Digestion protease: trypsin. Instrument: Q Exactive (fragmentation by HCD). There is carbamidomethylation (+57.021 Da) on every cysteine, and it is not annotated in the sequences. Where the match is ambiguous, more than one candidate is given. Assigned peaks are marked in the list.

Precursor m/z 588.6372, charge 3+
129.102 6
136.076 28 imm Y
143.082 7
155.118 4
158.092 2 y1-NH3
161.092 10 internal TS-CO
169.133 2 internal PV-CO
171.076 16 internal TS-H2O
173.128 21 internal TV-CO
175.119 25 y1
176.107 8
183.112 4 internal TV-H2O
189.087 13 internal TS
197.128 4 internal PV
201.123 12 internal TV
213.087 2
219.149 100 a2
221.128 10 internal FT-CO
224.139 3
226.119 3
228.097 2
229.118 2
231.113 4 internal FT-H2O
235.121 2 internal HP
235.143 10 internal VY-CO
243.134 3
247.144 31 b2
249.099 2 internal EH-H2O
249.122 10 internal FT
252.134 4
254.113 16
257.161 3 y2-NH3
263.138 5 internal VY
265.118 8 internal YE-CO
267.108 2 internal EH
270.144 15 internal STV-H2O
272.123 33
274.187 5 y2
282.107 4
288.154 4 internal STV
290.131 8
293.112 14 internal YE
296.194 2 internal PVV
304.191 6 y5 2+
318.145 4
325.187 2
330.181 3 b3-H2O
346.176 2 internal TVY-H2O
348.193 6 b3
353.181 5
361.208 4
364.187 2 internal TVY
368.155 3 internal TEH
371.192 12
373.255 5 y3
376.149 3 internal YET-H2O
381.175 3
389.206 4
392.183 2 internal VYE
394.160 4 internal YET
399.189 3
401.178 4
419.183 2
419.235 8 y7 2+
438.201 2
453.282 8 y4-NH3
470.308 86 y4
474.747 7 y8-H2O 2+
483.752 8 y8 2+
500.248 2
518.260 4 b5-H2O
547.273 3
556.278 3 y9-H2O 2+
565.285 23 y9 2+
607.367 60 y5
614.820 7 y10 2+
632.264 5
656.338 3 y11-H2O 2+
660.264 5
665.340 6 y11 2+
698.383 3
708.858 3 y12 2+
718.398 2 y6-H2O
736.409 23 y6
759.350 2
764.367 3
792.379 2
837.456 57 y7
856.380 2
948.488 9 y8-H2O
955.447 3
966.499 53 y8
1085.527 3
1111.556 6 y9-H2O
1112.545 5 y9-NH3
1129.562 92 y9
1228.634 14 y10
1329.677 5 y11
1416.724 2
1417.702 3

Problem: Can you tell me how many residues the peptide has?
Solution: Its length is 15 residues.

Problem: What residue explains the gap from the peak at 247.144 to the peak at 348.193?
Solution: Taking the difference yields 101.049, in agreement with threonine (T), residue mass 101.048.

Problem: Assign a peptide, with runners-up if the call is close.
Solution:
1. VFTSTVYETEHPVVR (confident)